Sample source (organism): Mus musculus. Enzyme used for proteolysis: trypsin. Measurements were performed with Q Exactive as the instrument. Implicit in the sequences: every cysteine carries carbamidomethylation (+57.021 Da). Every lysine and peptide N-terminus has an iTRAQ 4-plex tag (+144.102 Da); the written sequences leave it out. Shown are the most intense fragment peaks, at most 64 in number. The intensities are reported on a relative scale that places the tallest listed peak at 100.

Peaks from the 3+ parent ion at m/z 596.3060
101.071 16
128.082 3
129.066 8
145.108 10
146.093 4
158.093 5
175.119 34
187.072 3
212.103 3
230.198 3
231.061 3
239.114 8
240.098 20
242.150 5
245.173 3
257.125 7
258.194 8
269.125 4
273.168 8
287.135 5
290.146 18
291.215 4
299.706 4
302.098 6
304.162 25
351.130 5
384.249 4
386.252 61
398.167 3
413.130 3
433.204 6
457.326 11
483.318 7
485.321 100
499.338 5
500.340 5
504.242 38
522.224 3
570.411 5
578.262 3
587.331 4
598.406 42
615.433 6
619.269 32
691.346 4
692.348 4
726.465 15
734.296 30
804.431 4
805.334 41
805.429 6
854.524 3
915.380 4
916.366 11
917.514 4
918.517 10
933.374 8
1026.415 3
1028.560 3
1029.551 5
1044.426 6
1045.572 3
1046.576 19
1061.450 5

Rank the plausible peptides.
IQVLQQQADDAEER, high

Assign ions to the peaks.
immonium Q at 101.07; whole tag at 145.11; y(1)-NH3 at 158.09; y(1) at 175.12; internal AD at 187.07; a(1) at 230.20; internal DD at 231.06; internal LQ at 242.15; internal QQ at 257.13; b(1) at 258.19; y(2)-NH3 at 287.14; internal ADD at 302.10; y(2) at 304.16; b(2) at 386.25; y(3) at 433.20; a(3) at 457.33; b(3) at 485.32; y(4) at 504.24; y(9)-H2O++ at 522.22; a(4) at 570.41; b(4) at 598.41; y(5) at 619.27; b(5) at 726.47; y(6) at 734.30; y(7) at 805.33; b(6) at 854.52; y(8)-H2O at 915.38; y(8)-NH3 at 916.37; y(9)-NH3 at 1044.43; y(9) at 1061.45